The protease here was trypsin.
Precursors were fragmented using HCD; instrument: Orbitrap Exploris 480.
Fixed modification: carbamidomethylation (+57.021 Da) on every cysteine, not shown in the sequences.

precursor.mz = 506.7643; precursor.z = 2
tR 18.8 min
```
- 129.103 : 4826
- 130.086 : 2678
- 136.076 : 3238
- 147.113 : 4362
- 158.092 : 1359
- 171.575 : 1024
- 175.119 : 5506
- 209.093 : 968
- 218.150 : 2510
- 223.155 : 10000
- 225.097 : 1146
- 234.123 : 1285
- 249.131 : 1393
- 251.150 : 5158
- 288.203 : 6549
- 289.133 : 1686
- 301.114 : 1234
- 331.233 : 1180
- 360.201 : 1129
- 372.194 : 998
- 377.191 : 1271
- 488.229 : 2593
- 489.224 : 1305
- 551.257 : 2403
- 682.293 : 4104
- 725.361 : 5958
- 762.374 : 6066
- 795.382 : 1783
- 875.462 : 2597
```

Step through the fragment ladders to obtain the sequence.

Precursor neutral mass is 1011.514 Da (m/z 506.7643, charge state 2+).

Starting from water plus a proton (19.018), the y series reads from the C-terminus:
y1 147.113: +128.095 = K
y2 218.150: +71.037 = A
y3 331.233: +113.083 = L/I
y ion 762.374: +431.141 = a gap, not read here
y ion 875.462: +113.088 = L/I
From the end of the y ladder to the whole peptide (MH+): 137.06 = H

b-ion ladder, read starting at the N-terminus, from a single proton (1.007):
b2 251.150: +250.143 = a gap (could be H + L/I, in either order)
b ion 551.257: +300.107 = a gap (could be H + Y, or N + W, in either order)
b ion 682.293: +131.036 = M
b ion 795.382: +113.089 = L/I
Remainder from the last b ion to MH+ minus water: 199.13 = a gap (could be A + K, in either order)

That gives HL[300.107]MLAK; these steps do not settle the rest. Read L as L or I.

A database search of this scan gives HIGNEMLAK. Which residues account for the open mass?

300.107: GNE, 300.107 by calculation
Whole peptide: calculated 1011.517 Da, measured 1011.514.

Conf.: very strong
Fragment annotation: 147.113 = y1, 218.150 = y2, 331.233 = y3, 762.374 = y7, 875.462 = y8, 251.150 = b2, 551.257 = b5, 682.293 = b6, 795.382 = b7, 129.103 = y1-H2O, 130.086 = y1-NH3, 223.155 = a2, 301.114 = internal GNE